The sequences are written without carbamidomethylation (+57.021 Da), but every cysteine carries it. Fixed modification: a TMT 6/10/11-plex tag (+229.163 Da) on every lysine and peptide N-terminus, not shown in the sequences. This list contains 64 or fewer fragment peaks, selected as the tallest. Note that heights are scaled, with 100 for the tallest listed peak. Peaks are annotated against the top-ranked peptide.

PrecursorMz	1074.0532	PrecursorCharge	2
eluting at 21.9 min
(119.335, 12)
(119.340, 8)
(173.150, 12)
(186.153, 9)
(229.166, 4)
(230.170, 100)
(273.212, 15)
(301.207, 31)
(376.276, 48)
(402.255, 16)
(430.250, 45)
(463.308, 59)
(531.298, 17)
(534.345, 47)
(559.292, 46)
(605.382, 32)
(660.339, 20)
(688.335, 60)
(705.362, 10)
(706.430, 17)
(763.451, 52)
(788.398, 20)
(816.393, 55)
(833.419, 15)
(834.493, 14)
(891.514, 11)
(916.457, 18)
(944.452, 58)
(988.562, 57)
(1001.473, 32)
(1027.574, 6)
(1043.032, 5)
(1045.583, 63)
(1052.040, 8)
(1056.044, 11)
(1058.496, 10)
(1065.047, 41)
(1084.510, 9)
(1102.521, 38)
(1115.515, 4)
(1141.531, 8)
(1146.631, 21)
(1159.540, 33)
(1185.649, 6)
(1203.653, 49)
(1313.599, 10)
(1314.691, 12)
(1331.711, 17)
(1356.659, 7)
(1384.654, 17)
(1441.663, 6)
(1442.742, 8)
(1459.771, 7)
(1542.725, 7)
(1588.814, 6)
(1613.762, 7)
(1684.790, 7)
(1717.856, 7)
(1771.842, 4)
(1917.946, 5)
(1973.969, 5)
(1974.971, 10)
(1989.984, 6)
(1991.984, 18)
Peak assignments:
y1: 376.276
y2: 463.308
y3: 534.345
y4: 605.382
y5: 706.430
y6: 763.451
y7: 834.493
y8: 891.514
y9: 988.562
y10: 1045.583
y11: 1146.631
y12: 1203.653
y13: 1331.711
y14: 1459.771
y15: 1588.814
y16: 1717.856
b1: 301.207
b2: 430.250
b3: 559.292
b4: 688.335
b5: 816.393
b6: 944.452
b7: 1001.473
b8: 1102.521
b9: 1159.540
b12: 1384.654
b13: 1441.663
b14: 1542.725
b15: 1613.762
b16: 1684.790
b17: 1771.842
y10-H2O: 1027.574
y12-H2O: 1185.649
y13-NH3: 1314.691
y14-NH3: 1442.742
b8-H2O: 1084.510
b9-H2O: 1141.531
a1: 273.212
a2: 402.255
a3: 531.298
a4: 660.339
a5: 788.398
a6: 916.457
a12: 1356.659
parent-H2O++: 1065.047
whole tag: 230.170
Potential peptides:
#1 AEEEQQGTGPGAGTAASK (confidence 0.99)
Mods: only the fixed ones | Elemental formula: C83[13C]8H149N23[15N]2O34 | Theoretical neutral mass: 2146.0908 Da | Matched intensity: 89% | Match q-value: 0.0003 | Organism: Rattus norvegicus | Precursor neutral mass: 2146.092 Da

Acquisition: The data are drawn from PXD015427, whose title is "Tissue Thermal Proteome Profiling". This sample is of Rattus norvegicus origin. Proteins were proteolysed with trypsin. Recorded with HCD fragmentation (instrument: Q Exactive).